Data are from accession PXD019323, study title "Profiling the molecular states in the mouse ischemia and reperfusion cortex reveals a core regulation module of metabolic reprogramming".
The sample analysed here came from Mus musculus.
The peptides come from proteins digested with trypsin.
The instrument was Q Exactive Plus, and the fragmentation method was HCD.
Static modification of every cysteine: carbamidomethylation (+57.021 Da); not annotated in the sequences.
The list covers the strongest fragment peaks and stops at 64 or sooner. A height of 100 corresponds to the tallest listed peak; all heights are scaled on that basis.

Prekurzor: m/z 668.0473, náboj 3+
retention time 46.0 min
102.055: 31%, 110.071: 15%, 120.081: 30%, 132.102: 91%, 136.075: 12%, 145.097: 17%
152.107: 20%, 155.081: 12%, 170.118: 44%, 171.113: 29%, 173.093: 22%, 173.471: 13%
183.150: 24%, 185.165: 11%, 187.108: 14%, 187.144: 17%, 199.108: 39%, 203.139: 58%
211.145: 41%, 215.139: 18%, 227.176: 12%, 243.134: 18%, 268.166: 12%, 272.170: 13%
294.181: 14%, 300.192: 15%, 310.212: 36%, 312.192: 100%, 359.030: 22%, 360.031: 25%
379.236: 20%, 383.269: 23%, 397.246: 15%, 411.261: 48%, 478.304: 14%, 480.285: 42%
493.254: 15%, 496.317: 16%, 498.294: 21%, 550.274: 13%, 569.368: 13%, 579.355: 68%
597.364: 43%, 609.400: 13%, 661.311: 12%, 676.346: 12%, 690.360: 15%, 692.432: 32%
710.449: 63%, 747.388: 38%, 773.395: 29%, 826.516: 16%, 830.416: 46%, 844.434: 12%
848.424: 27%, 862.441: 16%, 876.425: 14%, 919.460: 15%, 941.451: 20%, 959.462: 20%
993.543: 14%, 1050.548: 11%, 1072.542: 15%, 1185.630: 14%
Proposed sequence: TPLVSVLLEGPPHSGK(hib)TAL [0.90]
PTMs: hydroxyisobutyrylation on K16; Molecular formula: C91H152N22O28; Calculated monoisotopic mass: 2001.1146 Da; Explained intensity: 63%; Bonds covered: 9 of 18; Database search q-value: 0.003; Source protein: Vesicle-fusing ATPase (Nsf, P46460); Position in protein: 534-552; Protein's organism: Mus musculus; Neutral mass: 2001.120 Da; Specificity: one end was not made by the enzyme; Residues the ladder does not order: T1-P2, L8-G10, P11-T17
Peak identities:
312.19: b3
132.10: y1
579.36: b6-H2O
710.45: b7
203.14: y2
411.26: b4
597.36: b6
480.29: b5-H2O
211.15: int(PL)
199.11: b2
310.21: int(PLV)
692.43: b7-H2O
102.06: imm. E
171.11: a2
183.15: int(PL-CO)
383.27: a4
173.09: int(TA)
498.29: b5
243.13: int(LE)
215.14: int(LE-CO)
145.10: int(TA-CO)
496.32: int(PLVSV)
397.25: int(PLVS)
110.07: imm. H
300.19: int(LVS)
690.36: int(PPHSGK(hib))
187.11: int(VS)
294.18: b3-H2O
993.54: y9
569.37: a6
609.40: int(PLVSVL)
155.08: int(GP)
227.18: int(LL)